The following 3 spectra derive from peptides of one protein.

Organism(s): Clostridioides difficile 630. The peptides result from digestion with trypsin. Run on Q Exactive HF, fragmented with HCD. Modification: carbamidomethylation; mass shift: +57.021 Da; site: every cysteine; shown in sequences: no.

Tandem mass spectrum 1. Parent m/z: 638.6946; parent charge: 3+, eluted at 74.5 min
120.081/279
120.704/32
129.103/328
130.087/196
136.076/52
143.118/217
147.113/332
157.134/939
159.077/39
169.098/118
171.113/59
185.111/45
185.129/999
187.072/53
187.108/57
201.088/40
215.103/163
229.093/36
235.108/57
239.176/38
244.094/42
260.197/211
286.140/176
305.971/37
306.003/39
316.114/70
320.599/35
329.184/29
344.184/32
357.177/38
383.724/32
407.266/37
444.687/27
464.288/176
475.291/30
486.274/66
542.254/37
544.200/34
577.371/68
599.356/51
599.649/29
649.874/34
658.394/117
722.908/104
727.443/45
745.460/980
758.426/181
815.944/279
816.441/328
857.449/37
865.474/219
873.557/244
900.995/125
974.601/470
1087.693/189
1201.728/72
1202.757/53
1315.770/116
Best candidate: IAVDAENNLTKPALGFIK
Chance of being right: 99%
Assigned peaks: y_1 at 147.113 | y_2 at 260.197 | y_3 at 407.266 | y_4 at 464.288 | y_5 at 577.371 | y_7 at 745.460 | y_8 at 873.557 | y_9 at 974.601 | y_10 at 1087.693 | y_11 at 1201.728 | y_12 at 1315.770 | y_12^2+ at 658.394 | y_13^2+ at 722.908 | y_14^2+ at 758.426 | y_15^2+ at 815.944 | y_16^2+ at 865.474 | y_17^2+ at 900.995 | b_2 at 185.129 | y_1-18 at 129.103 | y_1-17 at 130.087 | y_12-17^2+ at 649.874 | a_2 at 157.134 | int. AV-28 at 143.118 | int. DA-28 at 159.077 | int. PA at 169.098 | int. AV at 171.113 | int. DA at 187.072 | int. VD-28 at 187.108 | int. AE at 201.088 | int. VD at 215.103 | int. NN at 229.093 | int. EN at 244.094 | int. AVD at 286.140 | int. DAE at 316.114 | int. NLT at 329.184 | int. AVDA at 357.177 | int. PALGF at 486.274 | int. PALGFI at 599.356 | immonium F at 120.081 | y_15^2+ M+1 at 816.441

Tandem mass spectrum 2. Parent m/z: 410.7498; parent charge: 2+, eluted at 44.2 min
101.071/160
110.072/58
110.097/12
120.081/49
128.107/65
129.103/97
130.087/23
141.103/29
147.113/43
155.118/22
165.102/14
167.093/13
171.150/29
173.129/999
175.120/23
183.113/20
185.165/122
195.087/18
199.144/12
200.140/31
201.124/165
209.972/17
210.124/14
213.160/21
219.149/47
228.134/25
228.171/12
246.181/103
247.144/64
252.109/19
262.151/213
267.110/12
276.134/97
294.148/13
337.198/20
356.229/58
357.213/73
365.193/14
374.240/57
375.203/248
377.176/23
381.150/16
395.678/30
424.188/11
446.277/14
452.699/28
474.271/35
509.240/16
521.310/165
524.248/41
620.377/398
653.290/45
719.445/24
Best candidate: TVVFQVK
Chance of being right: 99%
Assigned peaks: y_1 at 147.113 | y_2 at 246.181 | y_3 at 374.240 | y_4 at 521.310 | y_5 at 620.377 | y_6 at 719.445 | b_2 at 201.124 | y_1-18 at 129.103 | y_1-17 at 130.087 | y_2-18 at 228.171 | y_3-18 at 356.229 | y_3-17 at 357.213 | b_2-18 at 183.113 | a_2 at 173.129 | int. VV-28 at 171.150 | int. VV at 199.144 | int. QV-28 at 200.140 | int. VF-28 at 219.149 | int. QV at 228.134 | int. VF at 247.144 | int. FQ at 276.134 | int. VFQ at 375.203 | int. VVFQ at 474.271 | immonium Q at 101.071 | immonium F at 120.081

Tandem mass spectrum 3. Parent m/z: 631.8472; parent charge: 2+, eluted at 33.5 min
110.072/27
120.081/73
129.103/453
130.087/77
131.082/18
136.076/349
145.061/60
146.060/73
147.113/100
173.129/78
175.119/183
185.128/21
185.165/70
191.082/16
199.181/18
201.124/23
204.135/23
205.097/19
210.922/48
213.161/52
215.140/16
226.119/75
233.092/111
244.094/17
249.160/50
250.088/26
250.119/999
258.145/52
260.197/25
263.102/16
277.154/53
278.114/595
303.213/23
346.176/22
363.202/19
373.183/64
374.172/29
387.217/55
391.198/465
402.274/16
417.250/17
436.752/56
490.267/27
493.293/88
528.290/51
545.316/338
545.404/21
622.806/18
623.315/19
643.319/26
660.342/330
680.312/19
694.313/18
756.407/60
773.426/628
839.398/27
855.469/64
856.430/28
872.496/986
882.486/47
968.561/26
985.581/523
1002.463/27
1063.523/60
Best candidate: NYIVLDQNKR
Chance of being right: 99%
Assigned peaks: y_1 at 175.119 | y_2 at 303.213 | y_4 at 545.316 | y_5 at 660.342 | y_6 at 773.426 | y_6^2+ at 387.217 | y_7 at 872.496 | y_7^2+ at 436.752 | y_8 at 985.581 | y_8^2+ at 493.293 | b_2 at 278.114 | b_3 at 391.198 | b_4 at 490.267 | y_4-17 at 528.290 | y_5-17 at 643.319 | y_6-17 at 756.407 | y_7-17 at 855.469 | y_8-17 at 968.561 | b_3-18 at 373.183 | b_3-17 at 374.172 | a_2 at 250.119 | a_3 at 363.202 | int. IV-28 at 185.165 | int. IV at 213.161 | int. DQ at 244.094 | int. YI-28 at 249.160 | int. YI at 277.154 | immonium Y at 136.076

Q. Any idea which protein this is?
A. Glycine--tRNA ligase beta subunit (glyS, Q182B8).

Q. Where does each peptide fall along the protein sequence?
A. IAVDAENNLTKPALGFIK (78-95), NYIVLDQNKR (211-220), TVVFQVK (348-354).

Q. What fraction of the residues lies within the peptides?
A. 35 of 688 residues; coverage 5%.